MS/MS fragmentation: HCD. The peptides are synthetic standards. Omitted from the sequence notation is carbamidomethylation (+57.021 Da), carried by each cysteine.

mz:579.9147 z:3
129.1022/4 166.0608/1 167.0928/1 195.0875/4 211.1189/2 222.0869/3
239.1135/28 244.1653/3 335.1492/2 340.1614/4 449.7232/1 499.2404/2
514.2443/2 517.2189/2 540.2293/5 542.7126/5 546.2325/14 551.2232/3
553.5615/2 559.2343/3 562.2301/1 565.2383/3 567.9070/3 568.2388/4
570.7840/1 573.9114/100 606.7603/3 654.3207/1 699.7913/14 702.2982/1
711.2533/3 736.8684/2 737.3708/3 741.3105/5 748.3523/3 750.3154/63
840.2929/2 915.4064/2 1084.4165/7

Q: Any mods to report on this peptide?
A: No.

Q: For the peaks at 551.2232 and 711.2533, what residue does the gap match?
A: The gap comes to 160.0301. The residue that fits is cysteine (C) with carbamidomethylation, residue mass 160.0306.

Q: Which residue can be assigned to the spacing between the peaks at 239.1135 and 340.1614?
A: Between the peaks lies a gap of 101.0479, matching threonine (T), for which the residue mass is 101.0477.

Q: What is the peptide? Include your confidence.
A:
#1 THTGEKPFECSECR	very high, 99%

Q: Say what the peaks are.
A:
573.91,parent-H2O+++
750.32,y12++
239.11,b2
699.79,y11++
546.23,y13+++
1084.42,y8
741.31,y12-H2O++
542.71,y8++
340.16,b3
711.25,y5
606.76,y9++
551.22,y4
840.29,y6
211.12,a2
514.24,b9++
335.15,y2
449.72,b8++
702.30,b12++
654.32,b6